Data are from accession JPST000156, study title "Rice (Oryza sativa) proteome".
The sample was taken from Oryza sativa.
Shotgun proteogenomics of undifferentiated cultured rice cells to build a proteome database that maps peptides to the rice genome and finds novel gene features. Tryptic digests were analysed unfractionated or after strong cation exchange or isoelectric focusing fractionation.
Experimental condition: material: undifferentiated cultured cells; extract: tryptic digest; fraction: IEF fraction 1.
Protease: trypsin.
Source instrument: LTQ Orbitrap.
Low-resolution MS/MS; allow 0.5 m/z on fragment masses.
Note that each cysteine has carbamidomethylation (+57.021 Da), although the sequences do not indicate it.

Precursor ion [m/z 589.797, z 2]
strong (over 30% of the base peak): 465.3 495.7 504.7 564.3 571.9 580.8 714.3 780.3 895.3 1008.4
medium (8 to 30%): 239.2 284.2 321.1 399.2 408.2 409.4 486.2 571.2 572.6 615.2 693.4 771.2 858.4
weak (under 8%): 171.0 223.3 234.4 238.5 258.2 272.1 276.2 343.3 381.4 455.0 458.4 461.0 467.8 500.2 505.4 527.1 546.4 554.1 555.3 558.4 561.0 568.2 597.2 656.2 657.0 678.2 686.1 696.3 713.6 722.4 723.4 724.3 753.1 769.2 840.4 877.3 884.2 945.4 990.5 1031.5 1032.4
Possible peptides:
- GLLDSEVGSSSK (0.99)
Mods: none
Molecular formula: C48H83N13O21
Intensity explained: 71%
Backbone bonds with an ion: 10 of 11
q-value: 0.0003
Order not fixed by the main ion series: G1-L2
Annotated peaks:
b2: 171.0
b3: 284.2
y3: 321.1
b4: 399.2
y4: 408.2
y5: 465.3
b5: 486.2
y10++: 504.7
y6: 564.3
parent-H2O++: 580.8
b6-H2O: 597.2
b6: 615.2
y7: 693.4
b7-H2O: 696.3
b7: 714.3
y8: 780.3
b9-H2O: 840.4
b9: 858.4
y9: 895.3
b10: 945.4
y10-H2O: 990.5
y10: 1008.4
b11: 1032.4